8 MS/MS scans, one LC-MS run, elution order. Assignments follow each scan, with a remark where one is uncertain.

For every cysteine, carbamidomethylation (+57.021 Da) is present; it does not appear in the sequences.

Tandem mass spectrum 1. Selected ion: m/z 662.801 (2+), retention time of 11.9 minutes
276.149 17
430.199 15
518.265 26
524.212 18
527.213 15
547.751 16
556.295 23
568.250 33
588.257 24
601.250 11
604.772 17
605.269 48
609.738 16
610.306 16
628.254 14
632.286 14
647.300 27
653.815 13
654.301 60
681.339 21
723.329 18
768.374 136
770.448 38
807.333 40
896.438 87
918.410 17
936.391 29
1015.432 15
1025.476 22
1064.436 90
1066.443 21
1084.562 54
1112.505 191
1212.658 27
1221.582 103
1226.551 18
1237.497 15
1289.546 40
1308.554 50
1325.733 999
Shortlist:
1. FLEQCESQQR, probability 60%
2. other, probability 40%
Ion assignments:
- b4, 518.265
- y8-17^2, 524.212
- y5, 647.300
- b6, 807.333
- y8, 1064.436

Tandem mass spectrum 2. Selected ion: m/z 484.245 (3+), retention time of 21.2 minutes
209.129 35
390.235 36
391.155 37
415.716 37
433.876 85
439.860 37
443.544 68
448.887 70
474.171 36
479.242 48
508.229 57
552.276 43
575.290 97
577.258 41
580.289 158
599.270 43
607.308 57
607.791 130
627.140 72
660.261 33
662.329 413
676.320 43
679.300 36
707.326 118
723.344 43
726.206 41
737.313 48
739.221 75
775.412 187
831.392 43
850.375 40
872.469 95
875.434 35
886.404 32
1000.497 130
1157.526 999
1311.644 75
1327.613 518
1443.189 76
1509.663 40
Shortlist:
1. CHPLAPLSADEIK, probability 85%
2. other, probability 15%
Monoisotopic mass: 1449.7286 Da; Protein match: Amine oxidase (PDIGIT_LOCUS8164, A0A9W4UI21); Residues the ladder does not order: C1-L4, S8-K13
Ion assignments:
- b4, 508.229
- y6, 662.329
- b6, 676.320
- y7, 775.412
- y8, 872.469

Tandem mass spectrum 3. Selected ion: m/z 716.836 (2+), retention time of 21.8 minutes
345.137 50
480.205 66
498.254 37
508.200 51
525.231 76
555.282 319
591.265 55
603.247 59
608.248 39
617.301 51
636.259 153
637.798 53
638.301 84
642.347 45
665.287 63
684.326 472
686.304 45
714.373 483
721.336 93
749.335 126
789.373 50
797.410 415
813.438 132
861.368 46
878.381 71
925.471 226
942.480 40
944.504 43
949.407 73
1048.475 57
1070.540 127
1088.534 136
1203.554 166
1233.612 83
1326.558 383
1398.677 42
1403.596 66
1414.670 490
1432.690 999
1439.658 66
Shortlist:
1. SAADYQLEGGATLH, probability 99%
Monoisotopic mass: 1431.6630 Da; Protein match: Ubiquitin-like domain-containing protein (PDIGIT_LOCUS8418, A0A9W4UJC6); Residues the ladder does not order: S1-A2, G9-H14
Ion assignments:
- b4, 345.137
- a5, 480.205
- b5, 508.200
- y6, 555.282
- b6, 636.259
- y12^2, 637.798
- y7, 684.326
- b7, 749.335
- y8, 797.410
- b8, 878.381
- y9, 925.471
- y10, 1088.534
- y11, 1203.554

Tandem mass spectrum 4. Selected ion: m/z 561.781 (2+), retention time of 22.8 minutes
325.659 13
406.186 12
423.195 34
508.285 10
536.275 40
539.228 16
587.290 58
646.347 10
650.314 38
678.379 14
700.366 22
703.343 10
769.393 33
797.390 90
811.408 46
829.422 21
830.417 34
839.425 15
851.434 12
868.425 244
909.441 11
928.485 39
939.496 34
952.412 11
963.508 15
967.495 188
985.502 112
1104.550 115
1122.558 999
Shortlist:
1. HGVEIGGFAVH, probability 99%
Monoisotopic mass: 1121.5618 Da; Protein match: acetylglutamate kinase (PDIGIT_LOCUS1406, A0A9W4U2T4); Residues the ladder does not order: none
Ion assignments:
- b7^2, 325.659
- b4, 423.195
- a5, 508.285
- b5, 536.275
- y6, 587.290
- b7, 650.314
- y7, 700.366
- a8, 769.393
- b8, 797.390
- y8-18, 811.408
- y8, 829.422
- b9, 868.425
- y9, 928.485
- a10, 939.496
- b10, 967.495
- y10, 985.502
- precursor, 1122.558

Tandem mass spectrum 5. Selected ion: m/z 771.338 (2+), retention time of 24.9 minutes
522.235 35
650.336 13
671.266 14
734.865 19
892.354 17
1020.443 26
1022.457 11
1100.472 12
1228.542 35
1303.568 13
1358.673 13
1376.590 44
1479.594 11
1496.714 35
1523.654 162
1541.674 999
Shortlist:
1. HTGFGDNYKPQMF, probability 90%
Monoisotopic mass: 1540.6769 Da; Protein match: Elongation factor Tu (PDIGIT_LOCUS14500, A0A9W4UT17); Residues the ladder does not order: H1-T2, G3-Y8, P10-M12
Ion assignments:
- y4, 522.235
- y5, 650.336
- b8, 892.354
- b9, 1020.443
- b10-17, 1100.472
- b11-17, 1228.542
- y11, 1303.568
- b12, 1376.590
- precursor, 1541.674

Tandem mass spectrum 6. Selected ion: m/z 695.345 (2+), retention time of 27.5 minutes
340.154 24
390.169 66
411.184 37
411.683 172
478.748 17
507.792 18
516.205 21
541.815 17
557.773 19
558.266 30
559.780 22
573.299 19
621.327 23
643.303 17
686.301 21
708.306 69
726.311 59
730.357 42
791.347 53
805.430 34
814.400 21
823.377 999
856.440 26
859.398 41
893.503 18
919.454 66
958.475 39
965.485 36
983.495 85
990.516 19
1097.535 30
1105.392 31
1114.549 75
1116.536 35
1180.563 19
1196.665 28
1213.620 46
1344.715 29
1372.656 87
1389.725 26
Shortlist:
1. EDILKPGTEMVAS, probability 90%
Monoisotopic mass: 1388.6857 Da; Protein match: Fructose-1,6-bisphosphatase (PDIGIT_LOCUS3699, A0A9W4U959); Residues the ladder does not order: E1-L4, P6-E9, A12-S13
Ion assignments:
- b3-18, 340.154
- b10^2, 557.773
- y8, 791.347
- y9, 919.454
- b9-18, 965.485
- b9, 983.495
- b10-17, 1097.535
- b10, 1114.549
- b11, 1213.620

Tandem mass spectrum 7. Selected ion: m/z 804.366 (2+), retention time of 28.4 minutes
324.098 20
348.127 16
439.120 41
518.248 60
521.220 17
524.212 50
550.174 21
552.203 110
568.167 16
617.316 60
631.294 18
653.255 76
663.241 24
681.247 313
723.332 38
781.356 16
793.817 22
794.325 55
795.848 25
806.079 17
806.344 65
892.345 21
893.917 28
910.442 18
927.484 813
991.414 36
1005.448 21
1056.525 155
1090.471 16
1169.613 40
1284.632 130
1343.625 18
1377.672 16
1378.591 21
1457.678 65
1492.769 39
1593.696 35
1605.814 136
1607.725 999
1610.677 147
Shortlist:
1. YCDLEPNVVDEVR, probability 99%
Monoisotopic mass: 1606.7297 Da; Protein match: Tubulin alpha chain (PDIGIT_LOCUS4199, A0A9W4XSH8); Residues the ladder does not order: Y1-C2, P6-N7, D10-R13
Ion assignments:
- b2, 324.098
- b3, 439.120
- y4, 518.248
- a4, 524.212
- b4, 552.203
- y5, 617.316
- a5, 653.255
- b5-18, 663.241
- b5, 681.247
- precursor-17^2, 795.848
- b7, 892.345
- y8-17, 910.442
- y8, 927.484
- b8, 991.414
- y9, 1056.525
- b9, 1090.471
- y10, 1169.613
- y11, 1284.632
- precursor, 1607.725

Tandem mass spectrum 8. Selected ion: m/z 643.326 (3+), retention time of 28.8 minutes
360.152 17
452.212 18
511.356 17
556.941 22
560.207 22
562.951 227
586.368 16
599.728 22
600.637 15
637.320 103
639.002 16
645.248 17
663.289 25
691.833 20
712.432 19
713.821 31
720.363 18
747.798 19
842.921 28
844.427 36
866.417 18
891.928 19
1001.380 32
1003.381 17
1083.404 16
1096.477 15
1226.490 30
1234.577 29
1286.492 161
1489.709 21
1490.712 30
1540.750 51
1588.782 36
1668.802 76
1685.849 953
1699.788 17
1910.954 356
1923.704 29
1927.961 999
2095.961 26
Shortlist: unknown

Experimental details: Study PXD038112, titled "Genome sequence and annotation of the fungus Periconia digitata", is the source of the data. This sample is of Periconia digitata origin. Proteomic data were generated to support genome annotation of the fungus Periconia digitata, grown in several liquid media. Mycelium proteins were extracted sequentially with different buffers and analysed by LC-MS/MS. Experimental condition: strain: Y3 (CNCM I-4278); material: mycelium. Digestion of the proteins employed trypsin. The mass spectrometer was timsTOF Pro.